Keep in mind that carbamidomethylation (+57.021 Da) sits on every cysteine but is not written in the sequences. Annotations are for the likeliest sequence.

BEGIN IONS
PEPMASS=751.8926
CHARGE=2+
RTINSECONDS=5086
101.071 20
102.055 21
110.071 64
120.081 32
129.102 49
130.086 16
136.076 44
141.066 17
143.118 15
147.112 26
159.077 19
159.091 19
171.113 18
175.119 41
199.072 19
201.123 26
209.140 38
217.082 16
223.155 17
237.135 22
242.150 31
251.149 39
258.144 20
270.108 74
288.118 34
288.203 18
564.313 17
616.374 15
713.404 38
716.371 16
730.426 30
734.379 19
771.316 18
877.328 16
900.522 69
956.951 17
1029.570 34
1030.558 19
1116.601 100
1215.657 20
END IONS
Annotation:
m/z 175.119: y1 +R
m/z 288.203: y2 +I
m/z 616.374: y5 +LNT
m/z 730.426: y6 +N
m/z 900.522: y8 +GL
m/z 1029.570: y9 +E
m/z 1116.601: y10 +S
m/z 1215.657: y11 +V
m/z 716.371: y13(2+) +SE
m/z 159.077: b2 +AS
m/z 288.118: b3 +E
m/z 713.404: y6-NH3
m/z 141.066: b2-H2O
m/z 270.108: b3-H2O
m/z 143.118: internal-GL-CO
m/z 171.113: internal-GL
m/z 199.072: internal-SE-H2O
m/z 217.082: internal-SE
m/z 102.055: immonium E
Possible identities:
* ASEVSEGLNLNTIR: near certain
Mods: none
Chemical formula: C62H107N19O24
Calculated mass: 1501.7736 Da
Precursor error: -2.0 ppm
Intensity explained: 52%
Bond coverage: 10 of 13
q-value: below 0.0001
From protein: ADP-ribosylation factor-like protein 3 (DPMN_157169, A0A9D4EFF5)
Location: 136-149
Observed mass: 1501.771 Da
Order not shown by the fragments: G7-L8, L10-T12

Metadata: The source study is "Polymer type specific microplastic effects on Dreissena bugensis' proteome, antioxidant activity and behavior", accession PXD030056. The biological material was derived from Dreissena rostriformis bugensis. Sample conditions: material: digestive gland. The proteins were cleaved with trypsin. Measured on Q Exactive HF-X.